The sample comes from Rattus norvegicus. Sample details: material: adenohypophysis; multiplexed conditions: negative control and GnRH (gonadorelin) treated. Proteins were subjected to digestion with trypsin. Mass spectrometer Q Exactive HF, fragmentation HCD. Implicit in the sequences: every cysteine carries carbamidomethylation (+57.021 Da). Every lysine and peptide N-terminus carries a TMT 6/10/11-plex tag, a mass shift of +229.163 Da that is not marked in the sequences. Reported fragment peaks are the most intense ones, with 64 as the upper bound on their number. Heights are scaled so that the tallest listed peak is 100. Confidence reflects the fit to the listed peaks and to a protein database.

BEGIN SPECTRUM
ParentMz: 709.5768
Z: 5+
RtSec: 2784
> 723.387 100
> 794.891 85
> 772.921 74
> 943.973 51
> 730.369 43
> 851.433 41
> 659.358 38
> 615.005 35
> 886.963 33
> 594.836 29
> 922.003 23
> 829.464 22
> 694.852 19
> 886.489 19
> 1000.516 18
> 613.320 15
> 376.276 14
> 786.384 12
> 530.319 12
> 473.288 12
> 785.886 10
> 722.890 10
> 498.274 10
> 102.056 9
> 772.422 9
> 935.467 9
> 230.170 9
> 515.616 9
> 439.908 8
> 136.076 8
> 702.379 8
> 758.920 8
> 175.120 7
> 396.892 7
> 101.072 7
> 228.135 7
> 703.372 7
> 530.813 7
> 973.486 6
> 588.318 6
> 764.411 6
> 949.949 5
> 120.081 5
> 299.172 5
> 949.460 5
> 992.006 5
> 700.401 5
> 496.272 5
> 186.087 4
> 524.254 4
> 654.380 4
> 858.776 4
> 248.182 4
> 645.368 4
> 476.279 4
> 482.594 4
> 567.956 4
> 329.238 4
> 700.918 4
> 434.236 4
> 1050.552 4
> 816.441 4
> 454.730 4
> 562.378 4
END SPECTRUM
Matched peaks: 175.120 [y(1) +R], 476.279 [y(4) +ITS], 702.379 [y(6) +PE], 498.274 [y(8)++ +HR], 613.320 [y(10)++ +TE], 694.852 [y(11)++ +Y], 730.369 [y(12)++ +A], 794.891 [y(13)++ +E], 851.433 [y(14)++ +I], 567.956 [y(14)+++], 943.973 [y(16)++ +NA], 1000.516 [y(17)++ +L], 329.238 [b(1) +V], 473.288 [b(3) +SG], 588.318 [b(4) +D], 530.319 [b(6)++ +KN], 594.836 [b(7)++ +E], 659.358 [b(8)++ +E], 723.387 [b(9)++ +Q], 772.921 [b(10)++ +V], 829.464 [b(11)++ +L], 886.489 [b(12)++ +N], 922.003 [b(13)++ +A], 785.886 [y(13)-H2O++], 786.384 [y(13)-NH3++], 935.467 [y(16)-NH3++], 992.006 [y(17)-NH3++], 764.411 [b(10)-NH3++], 186.087 [NA internal], 228.135 [QV internal], 299.172 [LNA internal], 101.072 [Imm-Q], 102.056 [Imm-E], 136.076 [Imm-Y], 230.170 [whole tag]
Call: VSGDKNEEQVLNAIEAYTEHRPEITSR, probability 99%
Molecular formula: C146[13C]8H249N41[15N]2O52
Calculated mass: 3542.8371 Da
Precursor error: +3.0 ppm
Explained intensity: 76%
Bond coverage: 19 of 26
Protein: Zyg-11 related, cell cycle regulator (Zer1, A0ABK0LLN4)
Species: Rattus norvegicus
Order not fixed by the main ion series: S2-G3, K5-N6, T18-E19, H20-R21, P22-E23, I24-S26